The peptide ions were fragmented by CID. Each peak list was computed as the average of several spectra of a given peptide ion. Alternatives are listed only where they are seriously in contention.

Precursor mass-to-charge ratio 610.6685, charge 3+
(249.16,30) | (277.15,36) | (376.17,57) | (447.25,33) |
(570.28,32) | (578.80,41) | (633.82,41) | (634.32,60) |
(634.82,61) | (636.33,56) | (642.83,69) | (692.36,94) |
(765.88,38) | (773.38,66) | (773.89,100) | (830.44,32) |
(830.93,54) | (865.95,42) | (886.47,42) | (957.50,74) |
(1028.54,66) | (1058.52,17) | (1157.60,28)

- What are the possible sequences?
  VALYVQQAALHFIDGGK
Probability correct: 0.99

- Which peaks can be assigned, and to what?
  376.17 = y4 | 636.33 = y6 | 773.38 = y7 | 886.47 = y8 | 957.50 = y9 | 1028.54 = y10 | 578.80 = y11(2+) | 642.83 = y12(2+) | 692.36 = y13(2+) | 773.89 = y14(2+) | 830.44 = y15(2+) | 865.95 = y16(2+) | 447.25 = b4 | 570.28 = y11-NH3(2+) | 633.82 = y12-H2O(2+) | 634.32 = y12-NH3(2+) | 249.16 = internal LY-CO | 277.15 = internal LY | 634.82 = y12-NH3(2+) 13C | 830.93 = y15(2+) 13C

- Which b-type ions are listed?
  b4.